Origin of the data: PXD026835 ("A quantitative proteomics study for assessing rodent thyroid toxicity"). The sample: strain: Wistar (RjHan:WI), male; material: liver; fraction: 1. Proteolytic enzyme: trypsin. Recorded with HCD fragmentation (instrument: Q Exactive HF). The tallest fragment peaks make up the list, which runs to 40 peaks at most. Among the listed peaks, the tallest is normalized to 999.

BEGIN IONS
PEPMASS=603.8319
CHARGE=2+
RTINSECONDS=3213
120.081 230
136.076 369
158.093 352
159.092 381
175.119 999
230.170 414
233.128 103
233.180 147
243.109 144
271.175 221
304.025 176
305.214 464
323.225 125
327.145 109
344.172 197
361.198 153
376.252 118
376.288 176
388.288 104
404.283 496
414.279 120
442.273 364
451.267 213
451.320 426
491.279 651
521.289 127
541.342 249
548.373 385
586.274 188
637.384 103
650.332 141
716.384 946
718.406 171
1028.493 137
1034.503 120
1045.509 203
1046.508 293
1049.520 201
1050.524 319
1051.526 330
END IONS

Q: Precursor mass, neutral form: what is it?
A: Multiplying (m/z − 1.00728) by 2 gives a neutral mass of 1205.649 Da.

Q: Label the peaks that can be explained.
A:
| m/z | ion |
|---|---|
| 158.093 | y1-17 |
| 159.092 | immonium W |
| 175.119 | y1 |
| 305.214 | tag ion |
| 344.172 | y2-17 |
| 361.198 | y2 |
| 376.252 | b1 |
| 491.279 | b2 |
| 586.274 | y4-17 |
| 716.384 | y5 |
| 718.406 | b4 |

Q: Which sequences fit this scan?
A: (+304.21)-ADINQWR 99%